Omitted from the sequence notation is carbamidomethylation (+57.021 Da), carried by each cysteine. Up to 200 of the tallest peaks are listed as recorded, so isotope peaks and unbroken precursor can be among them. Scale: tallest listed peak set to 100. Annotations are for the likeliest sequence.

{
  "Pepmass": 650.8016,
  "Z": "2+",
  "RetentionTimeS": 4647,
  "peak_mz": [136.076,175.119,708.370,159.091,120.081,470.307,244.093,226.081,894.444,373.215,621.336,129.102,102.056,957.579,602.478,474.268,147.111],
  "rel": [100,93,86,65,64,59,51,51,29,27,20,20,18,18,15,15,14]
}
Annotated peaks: {"175.119": "y1 +R", "373.215": "y3 +PT", "474.268": "y4 +T", "621.336": "y5 +F", "708.370": "y6 +S", "894.444": "y7 +W", "244.093": "b2 +EN", "226.081": "b2-H2O", "102.056": "a1", "120.081": "F immonium", "136.076": "Y immonium", "159.091": "W immonium"}
Putative peptide: ENYWSFTPTR, probability 99%
Formula: C60H81N15O18 | Precursor mass error: +0.2 ppm | Intensity explained: 83% | Bond coverage: 7 of 9 | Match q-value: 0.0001 | Observed mass: 1299.589 Da | Stretches of unproven order: E1-N2, P8-T9

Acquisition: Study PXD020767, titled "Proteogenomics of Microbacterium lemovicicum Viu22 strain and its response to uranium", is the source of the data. The analysed material came from Microbacterium sp. LEw-1055. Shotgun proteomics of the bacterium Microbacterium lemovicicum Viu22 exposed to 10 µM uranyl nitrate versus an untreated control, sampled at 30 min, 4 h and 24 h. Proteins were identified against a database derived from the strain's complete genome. Sample details: strain: Viu22. Enzymatic digestion was performed using trypsin. Spectra were acquired on Q Exactive HF.